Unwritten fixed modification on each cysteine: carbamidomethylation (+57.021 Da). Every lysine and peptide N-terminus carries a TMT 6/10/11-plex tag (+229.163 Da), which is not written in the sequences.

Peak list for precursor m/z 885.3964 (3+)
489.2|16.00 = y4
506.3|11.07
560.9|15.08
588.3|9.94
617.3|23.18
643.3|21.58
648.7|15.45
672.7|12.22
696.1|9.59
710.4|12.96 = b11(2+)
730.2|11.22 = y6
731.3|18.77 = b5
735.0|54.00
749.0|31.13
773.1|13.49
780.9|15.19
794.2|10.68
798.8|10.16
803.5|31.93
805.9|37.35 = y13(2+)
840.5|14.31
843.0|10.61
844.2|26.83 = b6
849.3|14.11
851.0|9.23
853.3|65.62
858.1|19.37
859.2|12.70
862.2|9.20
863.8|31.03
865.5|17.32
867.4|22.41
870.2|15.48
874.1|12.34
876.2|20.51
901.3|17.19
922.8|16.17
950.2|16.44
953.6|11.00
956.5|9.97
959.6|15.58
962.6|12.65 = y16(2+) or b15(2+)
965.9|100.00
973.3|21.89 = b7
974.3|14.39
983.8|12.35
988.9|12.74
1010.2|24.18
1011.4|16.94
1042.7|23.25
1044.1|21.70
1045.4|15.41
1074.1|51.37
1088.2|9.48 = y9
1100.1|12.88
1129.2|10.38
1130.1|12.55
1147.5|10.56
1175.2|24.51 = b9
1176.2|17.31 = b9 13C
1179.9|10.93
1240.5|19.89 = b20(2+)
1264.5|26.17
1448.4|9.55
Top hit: ETVGDLEAMN(deam)EM(ox)NDELQENAR
Posterior probability: 0.85
Alternative assignments: ETVGDLEAMNEM(ox)N(deam)DELQENAR, probability 0.10
The site of the modification is ambiguous.
Modified residues: deamidation on N10 and oxidation on M12
Elemental formula: C103[13C]4H173N28[15N]O45S2
Calculated mass: 2653.1686 Da
Error: -0.5 ppm
Intensity explained: 18%
Bonds covered: 10 of 20
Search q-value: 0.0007
Source protein: Dynactin subunit 1 (DCTN1, Q14203)
Residues: 459-479
Organism: Homo sapiens
Precursor neutral mass: 2653.167 Da
Stretches of unproven order: E1-D5, N10-E11, N13-E15, L16-Q17, E18-A20

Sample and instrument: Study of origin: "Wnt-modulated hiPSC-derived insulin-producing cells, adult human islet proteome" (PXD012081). Species of origin: Homo sapiens. Sample details: run type: fraction series; material: hiPSC-derived pancreatic endocrine cells and adult pancreatic islets (mixed in TMT pool); extract: basic pH reversed-phase peptide fraction. enzyme=trypsin. Spectra were acquired by CID fragmentation; the instrument was Orbitrap Fusion. Fragment masses are of low resolution, good to about 0.5 m/z.